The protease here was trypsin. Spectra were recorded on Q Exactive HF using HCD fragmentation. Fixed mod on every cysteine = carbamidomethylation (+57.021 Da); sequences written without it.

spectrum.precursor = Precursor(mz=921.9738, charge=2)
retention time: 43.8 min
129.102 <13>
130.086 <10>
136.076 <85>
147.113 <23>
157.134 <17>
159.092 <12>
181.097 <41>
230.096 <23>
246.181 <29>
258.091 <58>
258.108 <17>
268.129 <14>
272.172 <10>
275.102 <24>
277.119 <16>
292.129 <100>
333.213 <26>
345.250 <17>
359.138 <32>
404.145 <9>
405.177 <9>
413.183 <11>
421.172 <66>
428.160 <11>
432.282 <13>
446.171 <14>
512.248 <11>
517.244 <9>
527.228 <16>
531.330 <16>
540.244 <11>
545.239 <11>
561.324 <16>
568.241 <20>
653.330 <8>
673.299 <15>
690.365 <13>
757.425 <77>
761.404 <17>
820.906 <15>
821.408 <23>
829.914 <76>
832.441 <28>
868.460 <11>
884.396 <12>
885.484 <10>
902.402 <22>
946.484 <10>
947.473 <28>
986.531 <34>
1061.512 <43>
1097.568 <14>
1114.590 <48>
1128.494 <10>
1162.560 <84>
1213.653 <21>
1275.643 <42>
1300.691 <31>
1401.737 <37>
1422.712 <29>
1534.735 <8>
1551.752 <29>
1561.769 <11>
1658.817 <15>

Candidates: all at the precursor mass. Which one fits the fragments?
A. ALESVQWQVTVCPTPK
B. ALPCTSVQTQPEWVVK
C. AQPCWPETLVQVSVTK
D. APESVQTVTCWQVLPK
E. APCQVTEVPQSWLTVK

Answer: B
b and y ions with a match: 3 for A, 14 for B, 1 for C, 1 for D and 2 for E.

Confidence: 99%
Assignments: {"y_1": 147.113, "y_2": 246.181, "y_3": 345.250, "y_4": 531.330, "y_6": 757.425, "y_7": 885.484, "y_8": 986.531, "y_9": 1114.590, "y_10": 1213.653, "y_11": 1300.691, "y_12": 1401.737, "y_13": 1561.769, "y_14": 1658.817, "y_14(2+)": 829.914, "y_1-H2O": 129.102, "y_1-NH3": 130.086, "y_7-NH3": 868.460, "y_9-NH3": 1097.568, "y_14-H2O(2+)": 820.906, "y_14-NH3(2+)": 821.408, "a_2": 157.134, "int. PCT": 359.138, "int. PEW": 413.183, "int. PCTS": 446.171, "int. PEWV": 512.248, "int. PCTSV": 545.239, "int. PCTSVQ": 673.299, "immonium W": 159.092}